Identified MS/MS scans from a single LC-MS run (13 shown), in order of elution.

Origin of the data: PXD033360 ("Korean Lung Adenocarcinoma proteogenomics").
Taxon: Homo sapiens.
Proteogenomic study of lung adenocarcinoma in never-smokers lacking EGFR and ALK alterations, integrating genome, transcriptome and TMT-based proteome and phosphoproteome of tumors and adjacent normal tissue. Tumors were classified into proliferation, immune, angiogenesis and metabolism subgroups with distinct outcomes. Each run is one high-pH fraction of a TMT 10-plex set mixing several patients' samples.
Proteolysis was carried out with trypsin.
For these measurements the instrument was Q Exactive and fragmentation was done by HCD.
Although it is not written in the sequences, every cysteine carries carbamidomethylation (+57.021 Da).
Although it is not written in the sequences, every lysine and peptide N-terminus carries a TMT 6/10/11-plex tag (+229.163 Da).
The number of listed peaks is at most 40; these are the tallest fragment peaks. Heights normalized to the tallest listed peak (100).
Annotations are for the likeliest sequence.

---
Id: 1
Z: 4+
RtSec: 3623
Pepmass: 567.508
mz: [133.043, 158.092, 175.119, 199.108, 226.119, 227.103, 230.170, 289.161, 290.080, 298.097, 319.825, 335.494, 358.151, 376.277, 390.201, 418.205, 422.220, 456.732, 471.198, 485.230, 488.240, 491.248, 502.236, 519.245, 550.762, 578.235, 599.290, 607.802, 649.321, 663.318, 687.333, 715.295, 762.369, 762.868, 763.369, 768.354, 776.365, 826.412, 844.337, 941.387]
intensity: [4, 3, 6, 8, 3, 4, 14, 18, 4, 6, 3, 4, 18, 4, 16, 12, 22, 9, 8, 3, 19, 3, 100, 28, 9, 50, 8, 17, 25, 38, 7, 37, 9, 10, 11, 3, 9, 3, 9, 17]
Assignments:
y1: 175.12
y3: 289.16
y4: 418.21
y5: 578.24
y6: 715.30
y6 2+: 358.15
y7: 844.34
y8: 941.39
y8 2+: 471.20
b1: 390.20
b2: 519.25
b4: 687.33
b5 2+: 422.22
b6 2+: 502.24
b7 2+: 550.76
b8 2+: 599.29
b9 2+: 663.32
b11 2+: 776.37
y1-NH3: 158.09
b5-NH3: 826.41
a2: 491.25
int EP-CO: 199.11
int PQ: 226.12
int EP: 227.10
int CE: 290.08
int HC: 298.10
int PARC: 485.23
imm C(cam): 133.04
whole tag: 230.17
Interpretation: CEPARCPPQPEHCEGGR via the M+1 peak
ID confidence: 0.99
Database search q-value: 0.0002; Observed mass: 2266.003 Da (M+1 peak)

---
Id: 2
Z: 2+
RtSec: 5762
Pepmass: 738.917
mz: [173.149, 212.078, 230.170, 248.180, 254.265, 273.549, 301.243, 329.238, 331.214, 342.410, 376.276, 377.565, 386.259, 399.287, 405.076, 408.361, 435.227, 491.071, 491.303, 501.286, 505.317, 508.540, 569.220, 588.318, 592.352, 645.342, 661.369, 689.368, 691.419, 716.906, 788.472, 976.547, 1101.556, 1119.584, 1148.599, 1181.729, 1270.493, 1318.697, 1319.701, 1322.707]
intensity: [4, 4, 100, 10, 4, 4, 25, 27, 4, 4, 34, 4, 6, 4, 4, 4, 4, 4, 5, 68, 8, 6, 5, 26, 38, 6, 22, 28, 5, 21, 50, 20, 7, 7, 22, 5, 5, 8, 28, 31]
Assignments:
y1: 376.28
y2: 505.32
y3: 592.35
y4: 691.42
y5: 788.47
y7: 976.55
y9: 1148.60
b1: 329.24
b2: 386.26
b3: 501.29
b4: 588.32
b5: 689.37
b9: 1101.56
a1: 301.24
a5: 661.37
whole tag: 230.17
Interpretation: VGDSTPVSEK
ID confidence: 0.99
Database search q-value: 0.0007; Observed mass: 1475.819 Da

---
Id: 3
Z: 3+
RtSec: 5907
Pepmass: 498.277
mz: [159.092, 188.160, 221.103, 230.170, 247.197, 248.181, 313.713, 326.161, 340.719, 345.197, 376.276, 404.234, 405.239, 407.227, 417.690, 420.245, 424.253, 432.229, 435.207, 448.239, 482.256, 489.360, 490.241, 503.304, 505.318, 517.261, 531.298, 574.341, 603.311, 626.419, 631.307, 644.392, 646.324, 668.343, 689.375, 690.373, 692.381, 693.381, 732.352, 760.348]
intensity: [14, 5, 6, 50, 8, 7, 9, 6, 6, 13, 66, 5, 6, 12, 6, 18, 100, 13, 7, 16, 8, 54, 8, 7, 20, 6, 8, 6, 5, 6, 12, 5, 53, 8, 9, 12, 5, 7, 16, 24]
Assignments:
y1: 376.28
y2: 505.32
y4 2+: 424.25
b1: 345.20
b2: 432.23
b3: 531.30
b4: 646.32
y3-NH3: 644.39
a2: 404.23
a3: 503.30
imm W: 159.09
whole tag: 230.17
Interpretation: DSVDWREK
ID confidence: 0.99
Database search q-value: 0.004; Observed mass: 1491.809 Da; Peptide ends: one end was not made by the enzyme

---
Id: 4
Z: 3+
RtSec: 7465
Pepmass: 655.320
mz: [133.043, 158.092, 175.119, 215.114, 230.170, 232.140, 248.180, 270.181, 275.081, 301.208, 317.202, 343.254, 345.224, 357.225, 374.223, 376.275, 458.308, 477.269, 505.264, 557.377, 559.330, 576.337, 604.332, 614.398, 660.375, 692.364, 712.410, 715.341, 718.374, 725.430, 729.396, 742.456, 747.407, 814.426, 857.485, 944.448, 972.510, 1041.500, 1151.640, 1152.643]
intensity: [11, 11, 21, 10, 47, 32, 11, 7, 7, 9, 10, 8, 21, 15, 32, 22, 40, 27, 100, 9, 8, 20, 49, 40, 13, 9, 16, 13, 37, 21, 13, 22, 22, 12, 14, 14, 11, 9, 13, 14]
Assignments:
y1: 175.12
y2: 232.14
y3: 345.22
y4: 458.31
y5: 557.38
y6: 614.40
y7: 742.46
y8: 857.49
y9: 972.51
b1: 317.20
b2: 374.22
b3: 505.26
b4: 604.33
b5: 718.37
y1-NH3: 158.09
y2-NH3: 215.11
y7-NH3: 725.43
a3: 477.27
a4: 576.34
int GVL: 270.18
int NC: 275.08
imm C(cam): 133.04
whole tag: 230.17
Interpretation: SGMVNCNDDQGVLLGR
ID confidence: 0.99
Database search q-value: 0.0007; Observed mass: 1962.938 Da; Peptide ends: one end was not made by the enzyme

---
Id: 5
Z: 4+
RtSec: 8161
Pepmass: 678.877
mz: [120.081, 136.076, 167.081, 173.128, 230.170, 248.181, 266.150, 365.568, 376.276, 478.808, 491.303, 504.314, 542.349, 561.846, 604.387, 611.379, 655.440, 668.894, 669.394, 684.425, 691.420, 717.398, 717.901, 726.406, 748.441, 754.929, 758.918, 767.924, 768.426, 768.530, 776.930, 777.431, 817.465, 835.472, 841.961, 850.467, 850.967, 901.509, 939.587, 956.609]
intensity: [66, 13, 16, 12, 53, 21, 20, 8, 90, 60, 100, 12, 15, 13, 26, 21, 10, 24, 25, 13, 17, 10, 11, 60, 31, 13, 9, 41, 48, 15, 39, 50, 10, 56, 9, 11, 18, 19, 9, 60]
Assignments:
y1: 376.28
y2: 491.30
y3: 604.39
y4: 691.42
y5: 748.44
y6: 835.47
b4: 655.44
b5: 768.53
y6-H2O: 817.47
imm F: 120.08
whole tag: 230.17
Interpretation: RVVALSM(ox)SPVDDTFISGSLDK via the M+1 peak
ID confidence: 0.85
Alternatives: RVVALSMSP(ox)VDDTFISGSLDK via the M+1 peak (0.05)
These differ only in where the modification sits.
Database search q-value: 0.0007; Observed mass: 2711.479 Da (M+1 peak)

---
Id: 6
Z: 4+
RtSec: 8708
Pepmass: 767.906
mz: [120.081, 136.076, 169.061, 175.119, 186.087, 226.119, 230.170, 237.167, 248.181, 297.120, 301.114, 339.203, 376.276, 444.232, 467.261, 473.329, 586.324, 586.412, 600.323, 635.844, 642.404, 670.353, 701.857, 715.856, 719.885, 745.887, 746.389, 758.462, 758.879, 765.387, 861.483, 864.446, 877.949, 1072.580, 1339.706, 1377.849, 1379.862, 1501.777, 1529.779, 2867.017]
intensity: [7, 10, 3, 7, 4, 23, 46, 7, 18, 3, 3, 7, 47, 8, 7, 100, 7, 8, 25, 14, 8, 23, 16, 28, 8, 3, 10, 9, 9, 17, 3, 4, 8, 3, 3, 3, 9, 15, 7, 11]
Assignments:
y1: 376.28
y2: 473.33
y2 2+: 237.17
y3: 586.41
y5: 758.46
y8: 1072.58
b5 2+: 444.23
b8 2+: 600.32
b9 2+: 635.84
b10 2+: 715.86
b11: 1529.78
b11 2+: 765.39
b13 2+: 877.95
a11: 1501.78
int GQ: 186.09
int PQ: 226.12
int QGD: 301.11
int PQL: 339.20
int PQLQ: 467.26
whole tag: 230.17
Interpretation: RGEWELAQACVPQLQEGQGDIPK via the M+1 peak
ID confidence: 0.98
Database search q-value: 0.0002; Observed mass: 3067.595 Da (M+1 peak)

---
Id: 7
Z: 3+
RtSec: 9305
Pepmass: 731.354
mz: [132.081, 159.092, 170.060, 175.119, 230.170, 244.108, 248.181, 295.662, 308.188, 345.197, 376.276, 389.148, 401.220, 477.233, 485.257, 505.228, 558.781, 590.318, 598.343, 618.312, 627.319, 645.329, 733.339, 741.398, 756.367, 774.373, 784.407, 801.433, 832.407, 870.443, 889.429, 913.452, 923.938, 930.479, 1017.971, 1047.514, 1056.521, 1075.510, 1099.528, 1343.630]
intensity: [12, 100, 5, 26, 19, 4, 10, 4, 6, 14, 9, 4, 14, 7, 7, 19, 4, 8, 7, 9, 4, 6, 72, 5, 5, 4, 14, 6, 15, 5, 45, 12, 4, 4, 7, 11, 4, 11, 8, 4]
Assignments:
y1: 175.12
y5 2+: 308.19
y7: 801.43
y7 2+: 401.22
y8: 930.48
y9 2+: 558.78
y15 2+: 923.94
b1: 345.20
b2: 505.23
b3: 618.31
b4: 733.34
b5: 832.41
b6: 889.43
b7: 1075.51
y4-NH3: 485.26
y5-NH3: 598.34
y7-NH3: 784.41
y8-NH3: 913.45
y9-NH3: 1099.53
a2: 477.23
a3: 590.32
a7: 1047.51
int GW: 244.11
int CID: 389.15
imm W: 159.09
whole tag: 230.17
Interpretation: DCIDVGWWEGELNGRR via the M+1 peak
ID confidence: 0.90
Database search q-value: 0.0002; Observed mass: 2191.040 Da (M+1 peak)

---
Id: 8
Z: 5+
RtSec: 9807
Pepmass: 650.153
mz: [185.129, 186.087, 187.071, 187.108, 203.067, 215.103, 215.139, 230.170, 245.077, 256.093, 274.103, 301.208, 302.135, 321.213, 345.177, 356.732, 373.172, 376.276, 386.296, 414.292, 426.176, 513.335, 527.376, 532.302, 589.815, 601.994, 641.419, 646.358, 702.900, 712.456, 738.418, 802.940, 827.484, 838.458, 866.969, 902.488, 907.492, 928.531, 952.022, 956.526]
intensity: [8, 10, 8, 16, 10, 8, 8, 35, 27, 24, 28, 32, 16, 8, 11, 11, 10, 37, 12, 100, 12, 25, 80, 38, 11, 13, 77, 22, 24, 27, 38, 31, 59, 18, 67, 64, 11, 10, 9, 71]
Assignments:
y1: 376.28
y2: 513.34
y5: 907.49
y6 2+: 532.30
y7 2+: 589.82
y8 2+: 646.36
y9 2+: 702.90
y10 2+: 738.42
y11 2+: 802.94
y12 2+: 838.46
y13 2+: 866.97
y14 2+: 902.49
y14 3+: 601.99
y15 2+: 952.02
b1: 301.21
b2: 414.29
b3: 527.38
b4: 641.42
b5: 712.46
b6: 827.48
b7: 956.53
a2: 386.30
a7: 928.53
int LA: 185.13
int NA: 186.09
int AD: 187.07
int DV-CO: 187.11
int SD: 203.07
int DV: 215.10
int DE: 245.08
int ASD-H2O: 256.09
int ASD: 274.10
int SDV: 302.14
int ASDV: 373.17
whole tag: 230.17
Interpretation: ALINADELASDVAGAEALLDRHQEHK via the M+2 peak
ID confidence: 0.99
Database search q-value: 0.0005; Observed mass: 3245.729 Da (M+2 peak)

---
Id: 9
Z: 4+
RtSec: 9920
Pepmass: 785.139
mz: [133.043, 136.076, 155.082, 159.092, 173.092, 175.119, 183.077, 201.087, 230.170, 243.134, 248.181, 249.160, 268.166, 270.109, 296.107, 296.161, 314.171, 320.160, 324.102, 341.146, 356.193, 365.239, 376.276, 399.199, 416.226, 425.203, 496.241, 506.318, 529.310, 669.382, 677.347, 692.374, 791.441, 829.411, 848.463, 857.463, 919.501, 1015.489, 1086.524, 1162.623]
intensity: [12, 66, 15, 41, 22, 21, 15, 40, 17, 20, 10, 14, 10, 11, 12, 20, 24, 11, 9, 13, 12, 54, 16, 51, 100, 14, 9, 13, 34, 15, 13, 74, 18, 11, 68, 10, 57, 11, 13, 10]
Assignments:
y1: 175.12
y4: 416.23
y5: 529.31
y6: 692.37
y7: 791.44
y8: 848.46
y9: 919.50
y12: 1162.62
y4-NH3: 399.20
int PG: 155.08
int EA-CO: 173.09
int EA-H2O: 183.08
int EA: 201.09
int LE: 243.13
int LPG: 268.17
int CY-CO: 296.11
int ALE-H2O: 296.16
int ALE: 314.17
int GVY: 320.16
int CY: 324.10
imm C(cam): 133.04
imm Y: 136.08
imm W: 159.09
whole tag: 230.17
Interpretation: EALEAESAWCYLYGTGSVAGVYLPGSR via the M+2 peak
ID confidence: 0.90
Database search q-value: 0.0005; Observed mass: 3136.527 Da (M+2 peak)

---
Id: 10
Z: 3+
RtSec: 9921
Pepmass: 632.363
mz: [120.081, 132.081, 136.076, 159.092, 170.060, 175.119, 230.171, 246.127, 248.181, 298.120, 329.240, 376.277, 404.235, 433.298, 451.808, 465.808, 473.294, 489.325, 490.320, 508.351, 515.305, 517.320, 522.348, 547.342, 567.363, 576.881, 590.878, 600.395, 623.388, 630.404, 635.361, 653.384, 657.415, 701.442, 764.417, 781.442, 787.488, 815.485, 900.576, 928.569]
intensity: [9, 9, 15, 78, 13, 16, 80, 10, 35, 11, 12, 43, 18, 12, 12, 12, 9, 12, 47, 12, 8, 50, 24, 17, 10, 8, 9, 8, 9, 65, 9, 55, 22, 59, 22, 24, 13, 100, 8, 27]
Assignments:
y1: 376.28
y2: 490.32
y3: 653.38
y4: 781.44
b2: 404.24
b3: 517.32
b4: 630.40
b5: 701.44
b6: 815.49
b7: 928.57
y2-NH3: 473.29
y4-NH3: 764.42
a3: 489.33
a6: 787.49
a7: 900.58
imm Y: 136.08
imm W: 159.09
whole tag: 230.17
Interpretation: SSLLANLWQYNK
ID confidence: 0.99
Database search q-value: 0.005; Observed mass: 1894.067 Da; Peptide ends: one end was not made by the enzyme

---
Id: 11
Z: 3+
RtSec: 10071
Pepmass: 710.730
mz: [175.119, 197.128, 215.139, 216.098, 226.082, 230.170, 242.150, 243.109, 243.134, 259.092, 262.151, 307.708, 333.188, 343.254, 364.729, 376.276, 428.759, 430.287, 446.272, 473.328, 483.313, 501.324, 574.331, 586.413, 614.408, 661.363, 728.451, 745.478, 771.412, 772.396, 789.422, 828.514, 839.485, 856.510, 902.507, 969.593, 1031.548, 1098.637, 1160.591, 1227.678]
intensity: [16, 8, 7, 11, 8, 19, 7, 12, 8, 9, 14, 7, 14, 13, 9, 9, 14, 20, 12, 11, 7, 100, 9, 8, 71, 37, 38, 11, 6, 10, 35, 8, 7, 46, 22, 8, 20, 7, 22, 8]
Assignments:
y1: 175.12
y2: 262.15
y3: 333.19
y4: 446.27
y5: 574.33
y6: 661.36
y7: 789.42
y8: 902.51
y9: 1031.55
y10: 1160.59
b1: 343.25
b2: 430.29
b3: 501.32
b4: 614.41
b5: 728.45
b6: 856.51
b7: 969.59
b8: 1098.64
b9: 1227.68
y7-H2O: 771.41
y7-NH3: 772.40
b3-H2O: 483.31
b6-NH3: 839.49
a3: 473.33
a4: 586.41
a6: 828.51
int LE-CO: 215.14
int QS: 216.10
int QL: 242.15
int NQ: 243.11
int LE: 243.13
int EE: 259.09
whole tag: 230.17
Interpretation: ISAINQLEEIQSQLASR via the M+1 peak
ID confidence: 0.99
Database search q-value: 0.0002; Observed mass: 2129.168 Da (M+1 peak)

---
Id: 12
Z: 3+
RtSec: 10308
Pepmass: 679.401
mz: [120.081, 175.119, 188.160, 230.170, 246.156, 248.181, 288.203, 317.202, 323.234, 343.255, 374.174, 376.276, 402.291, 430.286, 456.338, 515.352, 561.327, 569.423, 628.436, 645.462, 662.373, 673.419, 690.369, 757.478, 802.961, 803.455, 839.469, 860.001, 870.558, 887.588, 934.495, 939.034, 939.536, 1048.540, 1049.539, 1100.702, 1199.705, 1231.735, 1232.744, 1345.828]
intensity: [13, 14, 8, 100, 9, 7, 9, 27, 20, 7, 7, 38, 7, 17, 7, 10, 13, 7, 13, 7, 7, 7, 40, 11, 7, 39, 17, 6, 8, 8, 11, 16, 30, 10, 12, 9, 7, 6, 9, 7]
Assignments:
y1: 376.28
y3: 645.46
y3 2+: 323.23
y5: 887.59
y7: 1100.70
y8: 1231.74
y11 2+: 802.96
b1: 317.20
b2: 430.29
b3: 561.33
b4: 690.37
b5: 803.46
b6: 934.50
b7: 1048.54
y2-NH3: 515.35
y3-NH3: 628.44
y4-NH3: 757.48
y5-NH3: 870.56
a2: 402.29
a4: 662.37
int IME: 374.17
whole tag: 230.17
b7 M+1: 1049.54
y8 M+1: 1232.74
Interpretation: SIMELMNVLELRK via the M+2 peak
ID confidence: 0.99
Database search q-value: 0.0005; Observed mass: 2035.181 Da (M+2 peak)

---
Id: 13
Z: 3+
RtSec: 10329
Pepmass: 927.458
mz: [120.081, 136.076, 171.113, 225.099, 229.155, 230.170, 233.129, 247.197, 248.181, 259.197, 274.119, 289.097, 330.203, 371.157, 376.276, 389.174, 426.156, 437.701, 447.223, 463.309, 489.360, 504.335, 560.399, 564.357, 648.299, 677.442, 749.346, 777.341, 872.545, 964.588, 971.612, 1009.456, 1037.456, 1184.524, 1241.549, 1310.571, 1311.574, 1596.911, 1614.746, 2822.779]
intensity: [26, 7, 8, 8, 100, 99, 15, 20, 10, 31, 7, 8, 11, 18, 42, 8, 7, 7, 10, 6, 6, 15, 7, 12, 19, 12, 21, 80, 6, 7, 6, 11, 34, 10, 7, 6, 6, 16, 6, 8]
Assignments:
y2: 229.16
y3: 330.20
b2: 447.22
b4: 648.30
b5: 777.34
b7: 1037.46
b8: 1184.52
b9: 1241.55
b10-H2O: 1310.57
a1: 259.20
a5: 749.35
a7: 1009.46
int HS: 225.10
int CQ: 289.10
int CQH: 426.16
imm F: 120.08
imm Y: 136.08
whole tag: 230.17
b10-H2O M+1: 1311.57
Interpretation: GCSNEPYFGSLTALVCQHSITPL
ID confidence: 0.90
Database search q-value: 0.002; Observed mass: 2779.352 Da; Peptide ends: one end was not made by the enzyme